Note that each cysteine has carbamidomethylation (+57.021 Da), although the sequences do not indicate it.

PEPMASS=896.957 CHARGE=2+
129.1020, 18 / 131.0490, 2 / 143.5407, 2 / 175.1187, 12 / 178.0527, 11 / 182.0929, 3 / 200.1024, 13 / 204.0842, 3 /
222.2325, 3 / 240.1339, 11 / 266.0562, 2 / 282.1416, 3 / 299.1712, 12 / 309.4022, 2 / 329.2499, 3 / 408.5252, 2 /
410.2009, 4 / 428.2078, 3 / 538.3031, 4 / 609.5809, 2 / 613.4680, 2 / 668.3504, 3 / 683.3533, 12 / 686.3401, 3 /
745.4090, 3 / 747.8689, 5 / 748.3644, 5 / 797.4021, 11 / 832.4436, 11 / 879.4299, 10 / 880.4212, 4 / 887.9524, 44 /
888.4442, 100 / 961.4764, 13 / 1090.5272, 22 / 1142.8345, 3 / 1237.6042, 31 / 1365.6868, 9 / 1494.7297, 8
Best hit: QAVEKFEESKELAER 0.99
Formula: C77H125N21O28
Theoretical neutral mass: 1791.9003 Da
Bonds covered: 8 of 14
Protein: Endophilin-A3 (SH3GL3, Q99963)
Organism: Homo sapiens
Neutral mass: 1791.899 Da
Peak identities:
129.1020, 18 = none / 131.0490, 2 = none / 143.5407, 2 = none / 175.1187, 12 = y1 / 178.0527, 11 = none / 182.0929, 3 = b2-H2O / 200.1024, 13 = b2 / 204.0842, 3 = none /
222.2325, 3 = none / 240.1339, 11 = none / 266.0562, 2 = none / 282.1416, 3 = b3-NH3 / 299.1712, 12 = b3 / 309.4022, 2 = none / 329.2499, 3 = none / 408.5252, 2 = none /
410.2009, 4 = b4-H2O / 428.2078, 3 = b4 / 538.3031, 4 = b5-H2O / 609.5809, 2 = none / 613.4680, 2 = none / 668.3504, 3 = none / 683.3533, 12 = y11++ / 686.3401, 3 = b6-NH3 /
745.4090, 3 = y6 / 747.8689, 5 = y12++ / 748.3644, 5 = y12++ iso1 / 797.4021, 11 = y13++ / 832.4436, 11 = y7 / 879.4299, 10 = none / 880.4212, 4 = none / 887.9524, 44 = parent-H2O++ /
888.4442, 100 = parent-NH3++ / 961.4764, 13 = b8 / 1090.5272, 22 = y9 / 1142.8345, 3 = none / 1237.6042, 31 = y10 / 1365.6868, 9 = y11 / 1494.7297, 8 = y12

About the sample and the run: Taxon: Homo sapiens. Proteolysis: trypsin. Fragmented using HCD.